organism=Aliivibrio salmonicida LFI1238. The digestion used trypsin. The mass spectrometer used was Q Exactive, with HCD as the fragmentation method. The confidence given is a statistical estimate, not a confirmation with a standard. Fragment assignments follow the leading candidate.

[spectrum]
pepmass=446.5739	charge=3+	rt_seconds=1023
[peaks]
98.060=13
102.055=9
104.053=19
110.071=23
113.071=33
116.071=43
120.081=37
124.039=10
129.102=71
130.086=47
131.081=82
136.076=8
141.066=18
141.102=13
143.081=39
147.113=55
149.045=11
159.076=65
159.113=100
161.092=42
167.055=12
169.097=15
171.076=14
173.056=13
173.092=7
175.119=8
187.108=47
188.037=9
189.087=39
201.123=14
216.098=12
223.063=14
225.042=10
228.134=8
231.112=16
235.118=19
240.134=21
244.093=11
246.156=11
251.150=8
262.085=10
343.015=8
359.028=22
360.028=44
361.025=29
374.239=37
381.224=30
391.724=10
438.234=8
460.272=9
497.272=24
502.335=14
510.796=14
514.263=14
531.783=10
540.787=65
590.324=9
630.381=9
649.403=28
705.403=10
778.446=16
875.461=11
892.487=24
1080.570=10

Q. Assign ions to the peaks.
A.
102.055  Imm-E
120.081  Imm-F
129.102  y1-H2O
130.086  y1-NH3
131.081  a2
141.066  b2-H2O
147.113  y1
159.076  b2
159.113  y3^2
161.092  int ST-CO
169.097  int SV-H2O
171.076  int ST-H2O
187.108  int SV
189.087  int ST
216.098  int TN
228.134  int GGL
240.134  b3-H2O
244.093  int NE
374.239  y4
438.234  y8-NH3^2
497.272  y9^2
502.335  y5
531.783  y10-H2O^2
540.787  y10^2
590.324  y11^2
649.403  y6
778.446  y7
875.461  y8-NH3
892.487  y8
1080.570  y10

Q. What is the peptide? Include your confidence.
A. {"ASVSTNEFKGGLK": "confident, 99%"}

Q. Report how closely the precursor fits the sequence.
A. m/z calculated: 446.5735. Resulting error: +0.9 ppm.

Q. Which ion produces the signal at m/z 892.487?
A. What appears at m/z 892.487 is y8, namely the last 8 residues (NEFKGGLK), charge 1+.

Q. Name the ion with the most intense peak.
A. The peak at m/z 159.113 is assigned to y3^2, which represents the last 3 residues (GLK), charge 2+.

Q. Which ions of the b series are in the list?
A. b2.